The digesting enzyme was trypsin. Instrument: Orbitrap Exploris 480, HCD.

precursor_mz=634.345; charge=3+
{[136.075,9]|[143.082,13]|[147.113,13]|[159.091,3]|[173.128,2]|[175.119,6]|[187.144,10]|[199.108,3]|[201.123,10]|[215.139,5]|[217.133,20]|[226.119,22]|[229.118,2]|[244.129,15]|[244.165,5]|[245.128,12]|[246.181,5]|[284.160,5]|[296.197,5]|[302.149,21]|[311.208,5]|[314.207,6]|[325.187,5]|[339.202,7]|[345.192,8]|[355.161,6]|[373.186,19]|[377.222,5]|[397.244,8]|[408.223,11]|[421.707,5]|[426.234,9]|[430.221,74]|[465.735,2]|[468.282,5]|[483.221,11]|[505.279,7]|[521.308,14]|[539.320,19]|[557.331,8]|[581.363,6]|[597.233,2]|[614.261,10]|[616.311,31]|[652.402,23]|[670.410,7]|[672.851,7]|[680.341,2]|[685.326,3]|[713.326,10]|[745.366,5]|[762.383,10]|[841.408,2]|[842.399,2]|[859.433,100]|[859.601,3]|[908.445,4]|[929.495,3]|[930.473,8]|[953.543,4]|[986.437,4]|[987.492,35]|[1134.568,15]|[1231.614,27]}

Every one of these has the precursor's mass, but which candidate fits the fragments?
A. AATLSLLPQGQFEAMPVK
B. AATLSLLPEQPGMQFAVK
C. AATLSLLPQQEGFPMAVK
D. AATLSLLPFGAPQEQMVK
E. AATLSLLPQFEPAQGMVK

D, AATLSLLPFGAPQEQMVK. Matching the b and y ions to the spectrum gives 10 for A, 10 for B, 10 for C, 18 for D and 13 for E.

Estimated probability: 99%
Peak assignments: 859.43 -> y7 | 430.22 -> y7 2+ | 987.49 -> y9 | 616.31 -> y11 2+ | 1231.61 -> y11 | 652.40 -> b7-H2O | 226.12 -> b3-H2O | 302.15 -> PFG internal | 217.13 -> PF-CO internal | 373.19 -> y6-NH3 2+ | 539.32 -> b6-H2O | 1134.57 -> y10 | 244.13 -> b3 | 147.11 -> y1 | 143.08 -> b2 | 245.13 -> PF internal | 483.22 -> PQEQ internal | 713.33 -> PQEQMV internal | 614.26 -> PQEQM internal | 762.38 -> y6 | 201.12 -> LS internal | 187.14 -> TL-CO internal | 426.23 -> b5-H2O | 557.33 -> b6 | 930.47 -> y8 | 670.41 -> b7 | 339.20 -> b4-H2O | 505.28 -> y4 | 672.85 -> y12 2+ | 355.16 -> PQE internal | 314.21 -> LSL internal | 296.20 -> LSL-H2O internal | 246.18 -> y2 | 215.14 -> TL internal | 377.22 -> y3 | 421.71 -> y7-NH3 2+ | 953.54 -> b10-H2O | 173.13 -> LS-CO internal | 842.40 -> y7-NH3 | 465.74 -> y8 2+